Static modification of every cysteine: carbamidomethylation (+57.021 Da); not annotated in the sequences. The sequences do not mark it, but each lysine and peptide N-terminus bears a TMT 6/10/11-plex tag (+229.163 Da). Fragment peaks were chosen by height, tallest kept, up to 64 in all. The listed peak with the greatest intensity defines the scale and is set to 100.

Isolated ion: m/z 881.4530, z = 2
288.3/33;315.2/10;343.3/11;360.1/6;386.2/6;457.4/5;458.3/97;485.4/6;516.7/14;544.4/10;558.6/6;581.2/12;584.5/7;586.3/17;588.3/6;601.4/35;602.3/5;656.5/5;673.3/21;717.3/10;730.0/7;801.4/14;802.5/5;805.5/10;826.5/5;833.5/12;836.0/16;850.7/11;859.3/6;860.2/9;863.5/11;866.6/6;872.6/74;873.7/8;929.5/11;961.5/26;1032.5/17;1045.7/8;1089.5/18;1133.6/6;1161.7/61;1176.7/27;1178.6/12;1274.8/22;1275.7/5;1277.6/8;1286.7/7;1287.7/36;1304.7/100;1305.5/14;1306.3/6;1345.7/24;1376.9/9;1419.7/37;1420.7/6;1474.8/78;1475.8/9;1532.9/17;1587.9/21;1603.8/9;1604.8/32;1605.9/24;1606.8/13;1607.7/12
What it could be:
* LDQSCQAELAEIR | 99%
Chemical formula: C70[13C]4H125N20[15N]O26S; Mass error: -0.9 ppm; Bond coverage: 12 of 12; Protein's organism: Paratrimastix pyriformis; Precursor neutral mass: 1760.891 Da; Order not shown by the fragments: none
Ion assignments: y2 +IR (288.3), y5 +LAE (601.4), y7 +AE (801.4), y8 +Q (929.5), y9 +C (1089.5), y10 +S (1176.7), y11 +Q (1304.7), y12 +D (1419.7), b1 +L (343.3), b2 +D (458.3), b3 +Q (586.3), b4 +S (673.3), b5 +C (833.5), b6 +Q (961.5), b7 +A (1032.5), b8 +E (1161.7), b9 +L (1274.8), b10 +A (1345.7), b11 +E (1474.8), b12 +I (1587.9), y5-NH3 (584.5), y11-H2O (1286.7), b4-NH3 (656.5), a1 (315.2), a3 (558.6), a5 (805.5), a8 (1133.6), precursor-H2O 2+ (872.6), y5 isotope (602.3), y7 isotope (802.5), b9 isotope (1275.7), y12 isotope (1420.7), b11 isotope (1475.8)

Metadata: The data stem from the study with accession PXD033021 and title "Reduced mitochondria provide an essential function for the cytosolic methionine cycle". The sample originates from Paratrimastix pyriformis. Proteins were cut into peptides with trypsin. The fragmentation method was CID, and the measurements were made on Orbitrap Fusion. The fragment scans are low resolution (about ±0.5 m/z).